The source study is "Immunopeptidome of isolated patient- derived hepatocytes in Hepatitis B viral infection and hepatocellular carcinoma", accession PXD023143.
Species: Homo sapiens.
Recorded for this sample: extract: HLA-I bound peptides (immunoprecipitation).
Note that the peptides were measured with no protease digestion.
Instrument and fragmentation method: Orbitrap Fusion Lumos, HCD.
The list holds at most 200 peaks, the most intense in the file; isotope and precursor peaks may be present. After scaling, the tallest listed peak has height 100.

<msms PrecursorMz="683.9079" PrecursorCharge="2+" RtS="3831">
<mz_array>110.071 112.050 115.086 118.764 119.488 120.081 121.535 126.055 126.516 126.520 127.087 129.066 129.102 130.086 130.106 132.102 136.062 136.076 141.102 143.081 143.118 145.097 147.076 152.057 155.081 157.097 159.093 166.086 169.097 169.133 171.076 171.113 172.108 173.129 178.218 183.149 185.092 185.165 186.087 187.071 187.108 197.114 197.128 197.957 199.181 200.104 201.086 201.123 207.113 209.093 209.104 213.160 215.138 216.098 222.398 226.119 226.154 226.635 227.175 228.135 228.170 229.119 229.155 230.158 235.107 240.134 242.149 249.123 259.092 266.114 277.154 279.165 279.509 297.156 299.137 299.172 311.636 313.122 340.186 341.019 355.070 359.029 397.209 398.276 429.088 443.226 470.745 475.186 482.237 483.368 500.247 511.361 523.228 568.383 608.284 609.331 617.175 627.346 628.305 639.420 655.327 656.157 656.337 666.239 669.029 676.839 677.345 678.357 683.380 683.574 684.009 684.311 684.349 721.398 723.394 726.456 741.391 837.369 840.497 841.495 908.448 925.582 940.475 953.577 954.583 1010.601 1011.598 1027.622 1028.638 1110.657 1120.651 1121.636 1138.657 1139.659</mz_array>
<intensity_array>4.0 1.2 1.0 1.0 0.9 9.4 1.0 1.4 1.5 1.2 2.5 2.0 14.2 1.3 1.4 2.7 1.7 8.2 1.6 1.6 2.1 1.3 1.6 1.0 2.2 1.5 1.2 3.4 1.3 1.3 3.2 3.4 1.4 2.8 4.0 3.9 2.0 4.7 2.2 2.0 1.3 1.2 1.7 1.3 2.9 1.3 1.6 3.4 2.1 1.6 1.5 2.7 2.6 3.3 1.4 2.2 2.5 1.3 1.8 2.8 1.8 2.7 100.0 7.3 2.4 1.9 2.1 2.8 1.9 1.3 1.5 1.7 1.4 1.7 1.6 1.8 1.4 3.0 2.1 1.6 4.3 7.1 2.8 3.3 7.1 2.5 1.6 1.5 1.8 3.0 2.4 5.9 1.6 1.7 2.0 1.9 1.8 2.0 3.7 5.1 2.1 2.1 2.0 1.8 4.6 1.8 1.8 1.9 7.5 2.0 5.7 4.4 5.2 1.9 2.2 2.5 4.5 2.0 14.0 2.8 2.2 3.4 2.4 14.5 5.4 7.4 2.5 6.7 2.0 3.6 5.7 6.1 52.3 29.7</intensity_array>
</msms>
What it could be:
1. KVAVLGASGGIGQPL | 0.99
Mods: none | Chemical formula: C61H107N17O18 | Error: +2.4 ppm | Backbone bonds with an ion: 11 of 14 | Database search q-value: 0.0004 | Residues whose order the peaks leave open: K1-V2, A3-V4
Peak annotations:
int(GA) 129.066
y1 132.102
int(VA-CO) 143.118
int(VA) 171.113
int(VL-CO) 185.165
int(GQ) 186.087
int(VL) 213.160
int(GAS) 216.098
int(QP) 226.119
int(GGI) 228.135
b2 228.170
y2 229.155
y2 iso1 230.158
int(LGA) 242.149
int(IGQ) 299.172
y3-NH3 340.186
y4-NH3 397.209
b4 398.276
a5 483.368
b5 511.361
b6 568.383
b7 639.420
b8 726.456
b10 840.497
b10 iso1 841.495
a11 925.582
b11 953.577
b11 iso1 954.583
b12 1010.601
b12 iso1 1011.598
a13 1110.657
b13-H2O 1120.651
b13-NH3 1121.636
b13 1138.657
b13 iso1 1139.659